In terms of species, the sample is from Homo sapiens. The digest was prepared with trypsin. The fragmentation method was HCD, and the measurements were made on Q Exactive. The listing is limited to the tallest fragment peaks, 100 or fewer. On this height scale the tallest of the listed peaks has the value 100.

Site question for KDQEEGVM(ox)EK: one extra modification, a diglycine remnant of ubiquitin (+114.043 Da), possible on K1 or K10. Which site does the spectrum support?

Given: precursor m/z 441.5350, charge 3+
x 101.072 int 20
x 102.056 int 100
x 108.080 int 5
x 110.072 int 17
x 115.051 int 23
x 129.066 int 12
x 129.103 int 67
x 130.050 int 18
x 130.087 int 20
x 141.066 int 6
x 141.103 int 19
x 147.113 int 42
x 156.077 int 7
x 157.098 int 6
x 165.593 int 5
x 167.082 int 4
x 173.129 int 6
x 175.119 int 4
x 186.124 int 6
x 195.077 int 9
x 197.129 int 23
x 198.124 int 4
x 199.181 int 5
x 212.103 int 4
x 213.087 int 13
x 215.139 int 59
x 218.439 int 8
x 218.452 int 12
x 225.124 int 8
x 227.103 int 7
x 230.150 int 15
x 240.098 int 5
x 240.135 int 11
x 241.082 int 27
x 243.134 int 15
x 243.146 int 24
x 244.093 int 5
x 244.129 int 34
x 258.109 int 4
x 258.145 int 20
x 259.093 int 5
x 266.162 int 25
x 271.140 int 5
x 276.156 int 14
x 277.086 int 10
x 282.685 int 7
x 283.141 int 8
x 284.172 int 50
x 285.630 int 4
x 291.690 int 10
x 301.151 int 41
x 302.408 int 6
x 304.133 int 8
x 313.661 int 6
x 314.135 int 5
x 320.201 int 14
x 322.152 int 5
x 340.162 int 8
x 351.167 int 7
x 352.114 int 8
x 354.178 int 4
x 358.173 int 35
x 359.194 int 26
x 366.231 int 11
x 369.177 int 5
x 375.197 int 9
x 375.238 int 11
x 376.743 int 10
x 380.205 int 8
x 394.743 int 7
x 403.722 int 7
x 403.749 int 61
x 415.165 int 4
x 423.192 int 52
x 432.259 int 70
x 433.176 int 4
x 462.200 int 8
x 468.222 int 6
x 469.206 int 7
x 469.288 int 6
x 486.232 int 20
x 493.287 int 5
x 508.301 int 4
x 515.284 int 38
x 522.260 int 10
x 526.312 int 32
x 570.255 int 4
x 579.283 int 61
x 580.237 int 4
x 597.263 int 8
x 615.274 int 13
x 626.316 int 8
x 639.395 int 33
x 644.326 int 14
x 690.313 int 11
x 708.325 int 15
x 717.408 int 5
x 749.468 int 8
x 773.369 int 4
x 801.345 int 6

Compatible with y1 at 147.113, y3 at 423.192 and y5 at 579.283: K1. Not compatible: K10. Modification site K1, peptide K(gg)DQEEGVM(ox)EK.

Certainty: 99%
Identified fragments:
imm. E: 102.056
y1-H2O: 129.103
y5: 579.283
y3: 423.192
y1: 147.113
y5-CH4SO: 515.284
b2: 358.173
y3-CH4SO: 359.194
y2-H2O: 258.145
b3: 486.232
imm. Q: 101.072
y1-NH3: 130.087
y6: 708.325
y6-CH4SO: 644.326
y2: 276.156
b4: 615.274
y6-H2O: 690.313
y4: 522.260
internal-GVM(ox): 304.133
b4-H2O: 597.263
b2-H2O: 340.162
b3-NH3: 469.206
b6: 801.345
b3-H2O: 468.222
internal-EGVM(ox): 433.176
b9-NH3++: 580.237
y7-CH4SO: 773.369